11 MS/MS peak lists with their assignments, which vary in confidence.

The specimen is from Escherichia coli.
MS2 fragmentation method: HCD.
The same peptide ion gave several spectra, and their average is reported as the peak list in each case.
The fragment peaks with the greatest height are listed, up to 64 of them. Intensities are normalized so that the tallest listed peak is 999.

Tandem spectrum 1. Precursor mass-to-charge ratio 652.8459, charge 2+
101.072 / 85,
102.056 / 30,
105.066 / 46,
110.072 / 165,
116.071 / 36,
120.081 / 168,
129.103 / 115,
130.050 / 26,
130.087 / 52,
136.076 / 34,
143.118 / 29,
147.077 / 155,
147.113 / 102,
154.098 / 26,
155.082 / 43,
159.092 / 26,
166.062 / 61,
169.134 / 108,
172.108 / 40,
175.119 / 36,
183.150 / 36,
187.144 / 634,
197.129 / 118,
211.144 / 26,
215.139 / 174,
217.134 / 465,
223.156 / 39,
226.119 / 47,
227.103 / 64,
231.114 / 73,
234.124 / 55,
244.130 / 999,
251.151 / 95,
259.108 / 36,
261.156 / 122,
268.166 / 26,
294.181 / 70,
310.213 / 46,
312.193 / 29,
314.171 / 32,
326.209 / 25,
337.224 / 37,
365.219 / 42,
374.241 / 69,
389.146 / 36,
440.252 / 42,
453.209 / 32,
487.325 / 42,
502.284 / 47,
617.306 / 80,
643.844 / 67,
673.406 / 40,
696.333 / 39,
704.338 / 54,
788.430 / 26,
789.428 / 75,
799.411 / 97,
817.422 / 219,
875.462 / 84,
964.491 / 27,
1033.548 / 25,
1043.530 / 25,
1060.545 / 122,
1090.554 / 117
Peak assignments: 101.07 is imm Q | 129.10 is y1-H2O | 130.09 is y1-NH3 | 147.11 is y1 | 159.09 is imm W | 187.14 is a2 | 197.13 is b2-H2O | 215.14 is b2 | 244.13 is y2-NH3 | 261.16 is y2 | 374.24 is y3 | 389.15 is SDW internal | 487.33 is y4 | 643.84 is precursor-H2O^2+ | 673.41 is y5 | 788.43 is y6 | 875.46 is y7 | 1090.55 is y9
Likeliest peptide: TLSQSDWLINK (confident, 99%)

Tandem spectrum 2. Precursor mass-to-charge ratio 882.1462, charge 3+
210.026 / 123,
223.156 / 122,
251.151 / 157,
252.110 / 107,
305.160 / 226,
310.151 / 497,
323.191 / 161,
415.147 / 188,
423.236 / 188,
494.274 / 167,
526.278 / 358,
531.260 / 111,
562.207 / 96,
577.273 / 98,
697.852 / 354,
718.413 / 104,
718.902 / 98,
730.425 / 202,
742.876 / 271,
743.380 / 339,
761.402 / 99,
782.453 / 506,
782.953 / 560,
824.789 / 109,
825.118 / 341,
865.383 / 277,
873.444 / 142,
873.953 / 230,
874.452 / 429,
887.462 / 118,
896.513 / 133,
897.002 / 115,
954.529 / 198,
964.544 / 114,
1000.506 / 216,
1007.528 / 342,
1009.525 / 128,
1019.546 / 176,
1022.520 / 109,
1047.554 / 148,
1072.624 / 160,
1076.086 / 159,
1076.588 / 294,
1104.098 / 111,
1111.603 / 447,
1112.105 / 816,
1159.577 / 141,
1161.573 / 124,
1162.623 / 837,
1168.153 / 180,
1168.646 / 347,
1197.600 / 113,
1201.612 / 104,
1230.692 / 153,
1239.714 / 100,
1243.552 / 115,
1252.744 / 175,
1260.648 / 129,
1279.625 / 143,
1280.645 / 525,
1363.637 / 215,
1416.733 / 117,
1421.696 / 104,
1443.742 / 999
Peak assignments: 310.15 is b3 | 423.24 is b4 | 494.27 is b5 | 782.45 is y13^2+ | 782.95 is y13^2+ M+1 | 824.79 is y21^3+ | 896.51 is y15^2+ | 897.00 is y15^2+ M+1 | 1019.55 is y17^2+ | 1076.09 is y18^2+ | 1076.59 is y18^2+ M+1 | 1111.60 is y19^2+ | 1112.11 is y19^2+ M+1 | 1162.62 is b21-H2O^2+ | 1168.15 is y20^2+ | 1168.65 is y20^2+ M+1 | 1279.63 is b12
Likeliest peptide: TAHIALMDIDPTRLEESHIVVRK (fairly confident, 90%)

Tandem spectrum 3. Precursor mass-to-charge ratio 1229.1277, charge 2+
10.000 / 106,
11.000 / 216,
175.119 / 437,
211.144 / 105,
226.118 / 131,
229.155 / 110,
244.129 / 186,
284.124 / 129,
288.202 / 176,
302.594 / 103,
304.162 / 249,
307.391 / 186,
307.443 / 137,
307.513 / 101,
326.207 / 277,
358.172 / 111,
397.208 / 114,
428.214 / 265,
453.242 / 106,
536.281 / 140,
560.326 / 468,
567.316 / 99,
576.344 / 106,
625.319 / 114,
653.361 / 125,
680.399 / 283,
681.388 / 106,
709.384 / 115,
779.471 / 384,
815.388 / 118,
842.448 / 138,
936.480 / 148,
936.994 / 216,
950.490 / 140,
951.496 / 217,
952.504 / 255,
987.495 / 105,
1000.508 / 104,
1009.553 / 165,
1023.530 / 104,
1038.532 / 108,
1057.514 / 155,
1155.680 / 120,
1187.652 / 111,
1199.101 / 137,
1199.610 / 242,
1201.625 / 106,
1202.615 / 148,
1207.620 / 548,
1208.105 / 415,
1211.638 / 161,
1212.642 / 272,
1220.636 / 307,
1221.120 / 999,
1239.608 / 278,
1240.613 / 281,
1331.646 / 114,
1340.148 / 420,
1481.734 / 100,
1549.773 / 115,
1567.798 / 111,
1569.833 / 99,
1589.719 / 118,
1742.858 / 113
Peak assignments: 175.12 is y1 | 358.17 is b4 | 560.33 is y4 | 1201.63 is b11 | 1202.62 is b11 M+1 | 1239.61 is y10-NH3 | 1240.61 is y10-NH3 M+1
Likeliest peptide: TGQAVELFNQLPQELNDTQRR (fairly confident, 90%)

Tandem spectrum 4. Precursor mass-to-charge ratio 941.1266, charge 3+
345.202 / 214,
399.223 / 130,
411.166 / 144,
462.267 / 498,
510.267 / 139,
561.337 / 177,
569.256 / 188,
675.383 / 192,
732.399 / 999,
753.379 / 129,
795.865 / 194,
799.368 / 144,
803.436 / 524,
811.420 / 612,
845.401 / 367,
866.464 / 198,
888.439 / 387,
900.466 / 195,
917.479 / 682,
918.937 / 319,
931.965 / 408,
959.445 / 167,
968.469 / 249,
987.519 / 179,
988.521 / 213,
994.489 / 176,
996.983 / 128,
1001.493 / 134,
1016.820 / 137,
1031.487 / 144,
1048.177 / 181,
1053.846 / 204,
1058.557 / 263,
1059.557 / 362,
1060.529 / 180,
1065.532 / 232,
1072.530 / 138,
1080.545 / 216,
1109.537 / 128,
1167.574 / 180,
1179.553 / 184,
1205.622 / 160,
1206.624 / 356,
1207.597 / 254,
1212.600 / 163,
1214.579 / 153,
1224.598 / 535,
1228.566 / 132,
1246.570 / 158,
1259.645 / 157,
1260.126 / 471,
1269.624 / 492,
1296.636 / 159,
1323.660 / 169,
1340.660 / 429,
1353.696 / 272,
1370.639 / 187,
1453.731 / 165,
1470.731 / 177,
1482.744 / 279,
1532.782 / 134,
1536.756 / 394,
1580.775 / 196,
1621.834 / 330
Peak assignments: 462.27 is y4 | 561.34 is y5 | 675.38 is y6 | 732.40 is y7 | 803.44 is y8 | 917.48 is y9 | 1080.55 is y10 | 1167.57 is y11 | 1224.60 is y12 | 1323.66 is y13 | 1470.73 is y14
Likeliest peptide: THISTDHQGQFVFVGSYNAGNVSVTR (fairly confident, 90%)

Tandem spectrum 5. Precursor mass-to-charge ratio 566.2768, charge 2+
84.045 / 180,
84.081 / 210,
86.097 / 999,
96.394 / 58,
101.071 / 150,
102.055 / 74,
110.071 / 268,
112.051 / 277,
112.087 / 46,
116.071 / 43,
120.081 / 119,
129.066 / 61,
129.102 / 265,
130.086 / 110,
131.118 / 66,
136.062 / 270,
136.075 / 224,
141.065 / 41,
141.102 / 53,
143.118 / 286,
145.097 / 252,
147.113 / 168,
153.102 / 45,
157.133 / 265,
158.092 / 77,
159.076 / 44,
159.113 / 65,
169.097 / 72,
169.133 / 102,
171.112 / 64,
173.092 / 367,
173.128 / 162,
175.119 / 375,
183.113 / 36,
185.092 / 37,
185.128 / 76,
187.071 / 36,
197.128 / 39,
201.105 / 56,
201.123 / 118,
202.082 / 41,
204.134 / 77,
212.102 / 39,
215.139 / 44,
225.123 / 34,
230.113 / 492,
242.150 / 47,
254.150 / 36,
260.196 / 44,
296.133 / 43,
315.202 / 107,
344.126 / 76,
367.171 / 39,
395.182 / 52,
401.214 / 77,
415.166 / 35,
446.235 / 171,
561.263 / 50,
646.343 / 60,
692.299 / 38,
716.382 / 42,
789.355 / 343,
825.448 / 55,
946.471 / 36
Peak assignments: 84.05 is imm E-H2O | 86.10 is imm L/I | 102.06 is imm E | 112.09 is imm R-NH3 | 145.10 is a2 | 158.09 is y1-NH3 | 173.09 is b2 | 175.12 is y1 | 212.10 is b3-H2O | 230.11 is b3 | 242.15 is AGI internal | 344.13 is PMD internal | 395.18 is y7^2+ | 415.17 is PMDA internal | 446.24 is y4 | 561.26 is y5 | 692.30 is y6 | 789.36 is y7
Likeliest peptide: TAGIPMDAAER (confident, 99%)

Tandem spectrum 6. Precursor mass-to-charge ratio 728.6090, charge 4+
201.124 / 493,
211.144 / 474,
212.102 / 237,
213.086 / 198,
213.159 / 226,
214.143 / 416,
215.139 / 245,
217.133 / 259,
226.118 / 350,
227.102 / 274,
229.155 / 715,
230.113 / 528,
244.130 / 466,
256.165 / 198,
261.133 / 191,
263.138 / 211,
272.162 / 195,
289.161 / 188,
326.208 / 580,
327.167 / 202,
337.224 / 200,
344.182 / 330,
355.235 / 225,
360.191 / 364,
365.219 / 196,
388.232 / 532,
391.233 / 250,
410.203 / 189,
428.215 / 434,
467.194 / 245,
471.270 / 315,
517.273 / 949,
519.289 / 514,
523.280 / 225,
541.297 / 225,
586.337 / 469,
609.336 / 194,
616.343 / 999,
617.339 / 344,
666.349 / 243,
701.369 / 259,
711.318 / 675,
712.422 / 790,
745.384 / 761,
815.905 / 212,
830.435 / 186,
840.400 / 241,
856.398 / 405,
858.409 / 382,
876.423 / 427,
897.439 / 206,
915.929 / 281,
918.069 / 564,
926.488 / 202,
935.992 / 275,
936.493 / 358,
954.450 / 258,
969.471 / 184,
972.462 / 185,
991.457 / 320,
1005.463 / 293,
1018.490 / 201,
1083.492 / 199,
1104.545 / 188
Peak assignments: 272.16 is TIG internal | 289.16 is y2 | 327.17 is b3 | 388.23 is y3 | 410.20 is b4-H2O | 428.22 is b4 | 517.27 is y4 | 523.28 is b5-H2O | 541.30 is b5 | 616.34 is y5 | 617.34 is y5 M+1 | 745.38 is y6 | 815.91 is b14^2+ | 856.40 is b8 | 858.41 is y7-H2O | 876.42 is y7 | 897.44 is b15^2+ | 969.47 is b9 | 1005.46 is y8 | 1018.49 is b17^2+
Likeliest peptide: TPQTIGEELLDYRNYLEMEVEVNR (confident, 98%)

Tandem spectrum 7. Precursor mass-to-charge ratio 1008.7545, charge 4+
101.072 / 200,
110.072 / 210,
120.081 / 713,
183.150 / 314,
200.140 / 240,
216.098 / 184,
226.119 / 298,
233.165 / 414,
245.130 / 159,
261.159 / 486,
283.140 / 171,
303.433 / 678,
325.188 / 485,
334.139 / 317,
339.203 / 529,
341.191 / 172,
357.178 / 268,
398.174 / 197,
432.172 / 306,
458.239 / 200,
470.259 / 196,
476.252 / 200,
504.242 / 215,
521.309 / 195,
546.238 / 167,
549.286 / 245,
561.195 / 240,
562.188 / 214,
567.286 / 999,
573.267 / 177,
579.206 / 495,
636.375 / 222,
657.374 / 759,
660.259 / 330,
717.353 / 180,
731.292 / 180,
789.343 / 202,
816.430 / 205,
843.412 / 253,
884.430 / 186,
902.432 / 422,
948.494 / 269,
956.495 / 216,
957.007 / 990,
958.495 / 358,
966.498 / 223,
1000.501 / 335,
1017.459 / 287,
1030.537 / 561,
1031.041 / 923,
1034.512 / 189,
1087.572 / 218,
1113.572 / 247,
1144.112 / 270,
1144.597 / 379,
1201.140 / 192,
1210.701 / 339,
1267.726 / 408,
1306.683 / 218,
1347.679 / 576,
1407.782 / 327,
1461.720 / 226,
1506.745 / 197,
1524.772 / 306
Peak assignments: 101.07 is imm Q | 110.07 is imm H | 120.08 is imm F | 216.10 is TN internal | 226.12 is PQ internal | 233.17 is LF-CO internal | 245.13 is FP internal | 261.16 is LF internal | 283.14 is PQG internal | 325.19 is INP internal | 334.14 is FDA internal | 339.20 is PLQ internal | 341.19 is y3 | 432.17 is b4 | 549.29 is y5-H2O | 561.20 is b5-H2O | 562.19 is b5-NH3 | 567.29 is y5 | 579.21 is b5 | 789.34 is b7 | 843.41 is y15-NH3^2+ | 884.43 is b8-H2O | 902.43 is b8 | 948.49 is y9-H2O | 957.01 is y17^2+ | 966.50 is y9 | 1017.46 is b9 | 1030.54 is y18^2+ | 1031.04 is y18^2+ M+1 | 1113.57 is y10 | 1144.11 is y20^2+ | 1144.60 is y20^2+ M+1 | 1347.68 is y12 | 1461.72 is y13 | 1524.77 is b27-H2O^2+
Likeliest peptide: TTNDM[Oxidation]PIIDPQGFDALNLFPLQINPHFTNALPEGHK (fairly confident, 90%)

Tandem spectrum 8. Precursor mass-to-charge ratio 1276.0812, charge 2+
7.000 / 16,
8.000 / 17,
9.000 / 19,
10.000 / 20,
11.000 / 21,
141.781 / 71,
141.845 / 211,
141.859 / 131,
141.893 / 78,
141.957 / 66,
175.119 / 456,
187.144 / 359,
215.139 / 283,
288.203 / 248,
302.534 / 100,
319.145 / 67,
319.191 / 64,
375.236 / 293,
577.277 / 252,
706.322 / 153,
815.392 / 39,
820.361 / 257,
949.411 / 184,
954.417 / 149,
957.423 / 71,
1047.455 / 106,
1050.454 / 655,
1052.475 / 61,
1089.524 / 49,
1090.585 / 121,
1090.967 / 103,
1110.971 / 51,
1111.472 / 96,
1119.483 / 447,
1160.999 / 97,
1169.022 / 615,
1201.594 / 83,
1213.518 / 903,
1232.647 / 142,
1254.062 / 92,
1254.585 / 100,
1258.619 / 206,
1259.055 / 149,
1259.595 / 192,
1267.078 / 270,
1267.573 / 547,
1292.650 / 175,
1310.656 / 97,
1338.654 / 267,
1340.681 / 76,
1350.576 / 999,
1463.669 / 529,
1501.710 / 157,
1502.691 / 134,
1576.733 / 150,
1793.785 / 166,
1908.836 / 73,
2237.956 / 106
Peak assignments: 175.12 is y1 | 187.14 is a2 | 215.14 is b2 | 288.20 is y2 | 577.28 is y4 | 706.32 is y5 | 815.39 is b9 | 820.36 is y6 | 949.41 is y7 | 954.42 is y15^2+ | 957.42 is b10-H2O | 1047.46 is y17^2+ | 1050.45 is y8 | 1090.97 is y18^2+ | 1110.97 is y19-NH3^2+ | 1111.47 is y19-NH3^2+ M+1 | 1119.48 is y19^2+ | 1169.02 is y20^2+ | 1201.59 is b12 | 1213.52 is y9 | 1267.08 is precursor-H2O^2+ | 1267.57 is precursor-NH3^2+ | 1310.66 is a13 | 1338.65 is b13 | 1350.58 is y10 | 1463.67 is y11 | 1501.71 is b14 | 1502.69 is b14 M+1 | 1576.73 is y12 | 1793.79 is y14 | 2237.96 is y19
Likeliest peptide: TIVGSGENGC[Carbamidomethyl]ILHYTENEC[Carbamidomethyl]ELR (confident, 99%)

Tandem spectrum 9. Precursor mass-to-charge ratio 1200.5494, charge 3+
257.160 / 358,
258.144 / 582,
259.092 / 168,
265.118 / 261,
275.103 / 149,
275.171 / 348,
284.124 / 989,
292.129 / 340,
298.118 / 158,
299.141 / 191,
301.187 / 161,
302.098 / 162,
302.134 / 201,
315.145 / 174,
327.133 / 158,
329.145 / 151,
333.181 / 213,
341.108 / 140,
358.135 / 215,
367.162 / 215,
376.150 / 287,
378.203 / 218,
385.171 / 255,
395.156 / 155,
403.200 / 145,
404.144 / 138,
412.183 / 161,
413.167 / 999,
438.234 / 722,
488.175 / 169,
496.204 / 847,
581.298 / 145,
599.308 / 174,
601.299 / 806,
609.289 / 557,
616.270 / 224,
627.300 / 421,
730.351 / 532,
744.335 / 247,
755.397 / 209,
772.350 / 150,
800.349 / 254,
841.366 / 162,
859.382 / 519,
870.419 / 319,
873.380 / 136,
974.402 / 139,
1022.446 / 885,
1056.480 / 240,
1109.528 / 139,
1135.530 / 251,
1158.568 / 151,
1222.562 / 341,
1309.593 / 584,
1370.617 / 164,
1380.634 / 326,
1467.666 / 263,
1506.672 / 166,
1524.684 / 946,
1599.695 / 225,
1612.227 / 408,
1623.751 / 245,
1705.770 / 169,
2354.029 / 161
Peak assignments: 257.16 is y2-H2O | 258.14 is y2-NH3 | 259.09 is EE internal | 275.17 is y2 | 284.12 is PDA internal | 292.13 is YQ internal | 299.14 is YY-CO internal | 302.10 is N[Deamidated]GE internal | 302.13 is AET internal | 315.15 is WQ internal | 327.13 is YY internal | 329.15 is NDV internal | 358.14 is QND internal | 376.15 is YPD internal | 378.20 is b3 | 413.17 is PDAE internal | 438.23 is y3 | 488.18 is N[Deamidated]GEW internal | 601.30 is y4 | 627.30 is PDAETI internal | 772.35 is b7-H2O | 841.37 is y6-H2O | 859.38 is y6 | 1022.45 is y7 | 1135.53 is y8 | 1222.56 is y9 | 1309.59 is y10 | 1380.63 is y11 | 1467.67 is y12 | 1506.67 is y13-H2O | 1524.68 is y13 | 1623.75 is y14
Likeliest peptide: TLYPDAETIKN[Deamidated]GEWQNDVGSASSIYEEYYQK (leaning, 75%) or TLYPDAETIKNGEWQN[Deamidated]DVGSASSIYEEYYQK (doubtful, 15%)

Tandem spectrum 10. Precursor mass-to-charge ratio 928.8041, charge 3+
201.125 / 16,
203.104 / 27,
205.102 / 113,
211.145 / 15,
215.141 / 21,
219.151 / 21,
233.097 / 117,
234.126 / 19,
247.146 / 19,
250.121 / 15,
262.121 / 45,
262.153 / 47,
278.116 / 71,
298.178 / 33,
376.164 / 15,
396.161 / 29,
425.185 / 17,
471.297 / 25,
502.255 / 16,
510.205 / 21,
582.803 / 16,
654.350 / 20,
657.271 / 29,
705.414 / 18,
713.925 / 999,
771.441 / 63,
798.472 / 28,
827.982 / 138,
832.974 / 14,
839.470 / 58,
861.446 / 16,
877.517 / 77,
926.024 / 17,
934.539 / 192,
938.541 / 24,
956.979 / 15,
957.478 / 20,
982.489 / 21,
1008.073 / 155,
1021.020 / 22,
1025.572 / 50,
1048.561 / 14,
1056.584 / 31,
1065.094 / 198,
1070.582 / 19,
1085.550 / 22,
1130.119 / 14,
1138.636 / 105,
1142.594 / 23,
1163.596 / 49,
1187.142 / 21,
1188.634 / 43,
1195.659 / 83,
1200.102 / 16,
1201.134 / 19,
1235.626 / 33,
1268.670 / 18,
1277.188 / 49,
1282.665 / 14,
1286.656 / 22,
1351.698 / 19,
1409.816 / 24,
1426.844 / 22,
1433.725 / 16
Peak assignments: 203.10 is b2 | 298.18 is b3-H2O | 502.26 is b5 | 654.35 is y6 | 839.47 is y8 | 861.45 is y23^3+ | 938.54 is y9 | 956.98 is y17^2+ | 957.48 is y17^2+ M+1 | 1021.02 is y18^2+ | 1025.57 is y10 | 1085.55 is y19^2+ | 1188.63 is y11 | 1282.67 is y23-H2O^2+ | 1286.66 is b12 | 1351.70 is y12 | 1433.73 is b13
Likeliest peptide: TTIADIEKGLEDFYYSVGKYSASVK (fairly confident, 90%)

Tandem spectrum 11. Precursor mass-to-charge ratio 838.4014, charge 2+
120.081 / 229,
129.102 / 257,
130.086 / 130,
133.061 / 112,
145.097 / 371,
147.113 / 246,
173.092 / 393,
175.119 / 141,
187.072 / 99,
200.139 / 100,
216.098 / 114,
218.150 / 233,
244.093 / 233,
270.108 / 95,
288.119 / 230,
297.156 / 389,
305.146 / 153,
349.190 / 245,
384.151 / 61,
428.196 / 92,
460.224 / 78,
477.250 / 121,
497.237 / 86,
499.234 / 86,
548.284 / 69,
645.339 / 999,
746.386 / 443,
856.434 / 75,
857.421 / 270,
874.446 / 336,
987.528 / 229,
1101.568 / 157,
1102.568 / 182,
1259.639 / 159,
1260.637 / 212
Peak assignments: 129.10 is y1-H2O | 130.09 is y1-NH3 | 145.10 is a2 | 147.11 is y1 | 173.09 is b2 | 187.07 is AD internal | 200.14 is y2-H2O | 216.10 is DQ-CO internal | 218.15 is y2 | 244.09 is DQ internal | 270.11 is b3-H2O | 288.12 is b3 | 297.16 is PAQ internal | 349.19 is y3 | 428.20 is PAQM internal | 460.22 is y4-NH3 | 477.25 is y4 | 499.23 is PAQMA internal | 548.28 is y5 | 645.34 is y6 | 746.39 is y7 | 856.43 is y8-H2O | 857.42 is y8-NH3 | 874.45 is y8 | 987.53 is y9 | 1260.64 is y12
Likeliest peptide: TADQGTN[Deamidated]IQTPAQMAK (confident, 98%)